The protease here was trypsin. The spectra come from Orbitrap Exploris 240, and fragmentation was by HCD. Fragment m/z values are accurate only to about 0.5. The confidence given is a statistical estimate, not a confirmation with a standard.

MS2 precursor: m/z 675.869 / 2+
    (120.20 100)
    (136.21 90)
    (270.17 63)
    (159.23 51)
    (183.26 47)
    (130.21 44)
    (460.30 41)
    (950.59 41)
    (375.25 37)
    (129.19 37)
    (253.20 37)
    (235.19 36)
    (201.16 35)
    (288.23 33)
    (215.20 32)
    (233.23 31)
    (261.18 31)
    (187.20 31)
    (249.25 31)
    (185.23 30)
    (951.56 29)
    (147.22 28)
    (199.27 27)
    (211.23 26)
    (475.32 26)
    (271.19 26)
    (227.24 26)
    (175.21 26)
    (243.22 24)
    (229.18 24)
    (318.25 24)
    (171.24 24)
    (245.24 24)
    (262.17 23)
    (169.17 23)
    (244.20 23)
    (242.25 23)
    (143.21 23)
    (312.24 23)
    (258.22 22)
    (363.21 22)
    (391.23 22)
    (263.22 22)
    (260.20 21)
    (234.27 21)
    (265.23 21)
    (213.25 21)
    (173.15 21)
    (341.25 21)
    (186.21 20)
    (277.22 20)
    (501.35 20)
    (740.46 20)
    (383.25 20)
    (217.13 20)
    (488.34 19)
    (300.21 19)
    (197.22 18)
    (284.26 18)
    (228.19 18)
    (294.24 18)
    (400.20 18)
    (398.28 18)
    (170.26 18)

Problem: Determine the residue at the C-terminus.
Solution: K, that is, lysine.

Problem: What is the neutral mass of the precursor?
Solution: From (m/z − 1.00728) × 2 we get 1349.723 Da.

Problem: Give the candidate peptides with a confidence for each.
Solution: WTIPITYITDK [confident]

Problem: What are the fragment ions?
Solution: 147.22: y1+, 363.21: y3+, 740.46: y6+, 950.59: y8+, 288.23: b2+, 129.19: y1-H2O+, 245.24: y2-NH3+, 270.17: b2-H2O+, 383.25: b3-H2O+, 260.20: a2+, 136.21: Y immonium, 951.56: y8+ isotope

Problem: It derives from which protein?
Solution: Aminopeptidase (LOC551518, A0A7M7L4N0), residues 584 to 594.

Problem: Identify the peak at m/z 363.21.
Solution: The signal at m/z 363.21 corresponds to y3+, namely the last 3 residues (TDK), charge 1+.

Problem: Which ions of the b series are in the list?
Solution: b2.